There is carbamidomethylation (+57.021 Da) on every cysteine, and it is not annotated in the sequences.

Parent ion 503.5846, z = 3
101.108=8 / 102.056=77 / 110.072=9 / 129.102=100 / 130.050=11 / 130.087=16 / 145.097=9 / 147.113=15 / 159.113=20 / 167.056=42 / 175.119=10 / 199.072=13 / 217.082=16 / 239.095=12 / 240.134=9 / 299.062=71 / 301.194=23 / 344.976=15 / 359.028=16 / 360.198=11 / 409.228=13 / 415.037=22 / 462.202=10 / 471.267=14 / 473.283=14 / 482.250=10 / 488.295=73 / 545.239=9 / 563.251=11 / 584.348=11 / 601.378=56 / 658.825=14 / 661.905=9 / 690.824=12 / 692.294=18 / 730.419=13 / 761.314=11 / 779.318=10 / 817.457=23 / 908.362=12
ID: KAM(ox)DTESELGRQK
Probability correct: 0.99
Not ruled out: -
Modified residues: oxidation on M3 | Molecular formula: C60H105N19O24S | Intensity explained: 68% | Source protein: Testis-specific gene 10 protein (TSGA10, Q9BZW7) | Residues: 185-197 | Taxon: Homo sapiens | Residues the ladder does not order: A2-D4, G10-Q12
Peaks accounted for:
mz,ion
101.108,a1
102.056,immonium E
129.102,y1-H2O
130.087,y1-NH3
147.113,y1
199.072,int(DT-H2O)
217.082,int(DT)
301.194,y5++
409.228,y7++
462.202,b4
471.267,y4-NH3
482.250,p-CH4SO+++
488.295,y4
545.239,b5-H2O
563.251,b5
584.348,y5-NH3
601.378,y5
658.825,y12-CH4SO++
690.824,y12++
692.294,b6
730.419,y6
761.314,b7-H2O
779.318,b7
817.457,y7
908.362,b8

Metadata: The sample was taken from Homo sapiens. Recorded for this sample: material: ejaculated spermatozoa. The digest was prepared with trypsin. The peptide ions were fragmented by HCD.